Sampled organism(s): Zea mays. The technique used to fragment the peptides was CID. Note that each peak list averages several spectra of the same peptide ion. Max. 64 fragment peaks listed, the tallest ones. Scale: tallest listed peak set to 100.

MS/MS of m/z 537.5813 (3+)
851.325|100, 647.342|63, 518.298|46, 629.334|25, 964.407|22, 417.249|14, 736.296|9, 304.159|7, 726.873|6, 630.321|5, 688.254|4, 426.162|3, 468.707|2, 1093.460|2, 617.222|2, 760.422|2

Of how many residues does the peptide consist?
Residues: 13.

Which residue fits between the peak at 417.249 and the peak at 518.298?
Gap: 101.049 | Match: threonine (T) | Residue mass: 101.048

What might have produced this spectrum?
YARDDDDIETLER
How sure: very strong

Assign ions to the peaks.
304.159 y(2)
417.249 y(3)
518.298 y(4)
647.342 y(5)
760.422 y(6)
736.296 b(6)
851.325 b(7)
426.162 b(7)++
964.407 b(8)
1093.460 b(9)
629.334 y(5)-H2O
630.321 y(5)-NH3

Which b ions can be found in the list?
b6, b7, b8 and b9.

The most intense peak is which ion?
Peak at m/z 851.325, assigned b(7): the first 7 residues (YARDDDD), charge 1+.

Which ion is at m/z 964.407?
The annotation at m/z 964.407 is b(8), which stands for the first 8 residues (YARDDDDI), charge 1+.